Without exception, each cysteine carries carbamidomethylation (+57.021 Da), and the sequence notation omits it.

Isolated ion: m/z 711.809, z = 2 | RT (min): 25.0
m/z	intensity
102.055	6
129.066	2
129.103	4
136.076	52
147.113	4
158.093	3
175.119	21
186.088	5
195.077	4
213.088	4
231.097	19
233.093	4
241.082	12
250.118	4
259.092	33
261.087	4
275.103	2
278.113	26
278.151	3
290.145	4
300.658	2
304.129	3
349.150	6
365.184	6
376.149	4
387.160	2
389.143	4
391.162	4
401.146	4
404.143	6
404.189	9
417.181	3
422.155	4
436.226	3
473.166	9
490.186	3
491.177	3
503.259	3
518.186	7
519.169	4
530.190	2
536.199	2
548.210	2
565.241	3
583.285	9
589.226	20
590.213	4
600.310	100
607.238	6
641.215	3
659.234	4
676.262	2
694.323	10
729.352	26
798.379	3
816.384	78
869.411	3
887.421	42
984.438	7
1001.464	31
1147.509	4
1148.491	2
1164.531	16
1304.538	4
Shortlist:
  EEYNASEPVNDR: secure, 99%
Modified residues: none | Elemental formula: C58H87N17O25 | Bonds covered: 10 of 11 | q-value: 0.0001 | Order taken from the database: none
Fragment ions: a1 102.06; immonium Y 136.08; y1-NH3 158.09; y1 175.12; int. NA 186.09; a2 231.10; b2-H2O 241.08; int. YN-CO 250.12; b2 259.09; int. YN 278.11; y2 290.15; int. YNA 349.15; y3-NH3 387.16; b3-H2O 404.14; y3 404.19; b3 422.16; y4 503.26; b4-H2O 518.19; b4-NH3 519.17; b4 536.20; y5-NH3 583.29; b5-H2O 589.23; b5-NH3 590.21; y5 600.31; b5 607.24; b6-H2O 676.26; y6 729.35; y7-H2O 798.38; y7 816.38; y8-H2O 869.41; y8 887.42; y9-NH3 984.44; y9 1001.46; y10-NH3 1147.51; y10 1164.53

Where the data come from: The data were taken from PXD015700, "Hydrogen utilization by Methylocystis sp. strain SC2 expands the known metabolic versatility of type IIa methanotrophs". Organism of origin: Methylocystis hydrogenophila. Experimental condition: strain: SC2; material: cells. The proteins underwent trypsin digestion. These spectra were measured on Q Exactive.